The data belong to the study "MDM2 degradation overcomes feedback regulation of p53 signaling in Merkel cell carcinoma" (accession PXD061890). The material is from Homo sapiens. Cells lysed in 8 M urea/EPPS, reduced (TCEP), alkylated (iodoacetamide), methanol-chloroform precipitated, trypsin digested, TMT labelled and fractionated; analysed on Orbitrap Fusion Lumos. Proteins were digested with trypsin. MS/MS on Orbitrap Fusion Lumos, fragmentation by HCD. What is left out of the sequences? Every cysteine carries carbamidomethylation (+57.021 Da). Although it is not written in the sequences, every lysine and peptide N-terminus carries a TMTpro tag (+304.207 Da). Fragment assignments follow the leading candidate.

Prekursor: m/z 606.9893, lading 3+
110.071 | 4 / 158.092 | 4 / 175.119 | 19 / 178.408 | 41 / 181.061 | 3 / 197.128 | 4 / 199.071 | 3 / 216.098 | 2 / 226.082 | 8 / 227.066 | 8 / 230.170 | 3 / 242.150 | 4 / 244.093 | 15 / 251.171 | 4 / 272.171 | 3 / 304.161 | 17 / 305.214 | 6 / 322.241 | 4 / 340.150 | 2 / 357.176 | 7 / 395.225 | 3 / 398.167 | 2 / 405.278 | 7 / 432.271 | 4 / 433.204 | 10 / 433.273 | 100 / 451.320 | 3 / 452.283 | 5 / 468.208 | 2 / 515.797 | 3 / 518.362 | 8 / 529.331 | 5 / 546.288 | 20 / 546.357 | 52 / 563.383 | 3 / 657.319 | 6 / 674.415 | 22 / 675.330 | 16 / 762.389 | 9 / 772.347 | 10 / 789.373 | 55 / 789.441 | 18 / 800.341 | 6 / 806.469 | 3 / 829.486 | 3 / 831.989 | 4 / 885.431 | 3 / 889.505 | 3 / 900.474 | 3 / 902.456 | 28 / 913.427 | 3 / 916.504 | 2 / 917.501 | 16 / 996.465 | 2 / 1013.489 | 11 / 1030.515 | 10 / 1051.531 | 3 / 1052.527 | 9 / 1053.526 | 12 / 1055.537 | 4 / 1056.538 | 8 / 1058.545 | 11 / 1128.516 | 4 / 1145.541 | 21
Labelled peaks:
  175.119 y1 +R
  304.161 y2 +E
  433.204 y3 +E
  546.288 y4 +L
  675.330 y5 +E
  789.373 y6 +N
  902.456 y7 +L
  1030.515 y8 +Q
  1145.541 y9 +D
  433.273 b1 +Q
  546.357 b2 +I
  674.415 b3 +Q
  789.441 b4 +D
  917.501 b5 +Q
  158.092 y1-NH3
  657.319 y5-H2O
  772.347 y6-NH3
  885.431 y7-NH3
  1013.489 y8-NH3
  1128.516 y9-NH3
  529.331 b2-NH3
  900.474 b5-NH3
  405.278 a1
  518.362 a2
  889.505 a5
  216.098 int(QD-CO)
  242.150 int(IQ)
  244.093 int(QD)
  357.176 int(IQD)
  305.214 whole tag
Call: QIQDQLNELEER 0.99
Modified residues: only the fixed ones | Precursor mass error: +0.9 ppm | Share of listed intensity explained: 72% | Backbone bonds with an ion: 11 of 11 | Taxon: Homo sapiens | Measured neutral mass: 1817.946 Da